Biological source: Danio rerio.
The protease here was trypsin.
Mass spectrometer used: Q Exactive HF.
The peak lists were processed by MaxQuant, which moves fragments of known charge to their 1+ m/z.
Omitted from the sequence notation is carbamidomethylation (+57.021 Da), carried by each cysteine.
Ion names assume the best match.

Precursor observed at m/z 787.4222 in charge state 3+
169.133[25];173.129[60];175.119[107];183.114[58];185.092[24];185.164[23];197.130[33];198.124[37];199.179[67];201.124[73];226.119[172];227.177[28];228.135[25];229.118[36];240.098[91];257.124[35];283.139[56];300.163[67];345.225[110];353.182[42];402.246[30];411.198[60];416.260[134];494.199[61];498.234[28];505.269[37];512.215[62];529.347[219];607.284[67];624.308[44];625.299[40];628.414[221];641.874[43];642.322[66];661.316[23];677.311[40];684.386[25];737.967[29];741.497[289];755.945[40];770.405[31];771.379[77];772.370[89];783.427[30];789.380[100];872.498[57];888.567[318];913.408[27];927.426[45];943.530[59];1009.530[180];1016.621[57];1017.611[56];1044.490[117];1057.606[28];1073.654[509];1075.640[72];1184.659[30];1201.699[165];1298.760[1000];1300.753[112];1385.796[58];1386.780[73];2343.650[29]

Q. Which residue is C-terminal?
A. Arginine, i.e. R.

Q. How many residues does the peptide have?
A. Length: 21 residues.

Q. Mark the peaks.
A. y1 = 175.119, y3 = 345.225, y4 = 416.260, y5 = 529.347, y6 = 628.414, y7 = 741.497, y8 = 888.567, y9 = 1016.621, y10 = 1073.654, y11 = 1201.699, y12 = 1298.760, y13 = 1385.796, b2 = 257.124, b6 = 642.322, b7 = 789.380, y13-H2O++ = 684.386, b2-NH3 = 240.098, b5-NH3 = 512.215, b6-H2O = 624.308, b6-NH3 = 625.299, b7-H2O = 771.379, b7-NH3 = 772.370, b9-H2O = 1044.490, a3 = 300.163, int(SI-CO) = 173.129, int(SI-H2O) = 183.114, int(SP) = 185.092, int(PQ-CO) = 198.124, int(SI) = 201.124, int(PQ) = 226.119, int(PQG) = 283.139, int(PQGQ) = 411.198

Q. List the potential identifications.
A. QQANSIFWSPQGQFLVLAGLR, probability 0.99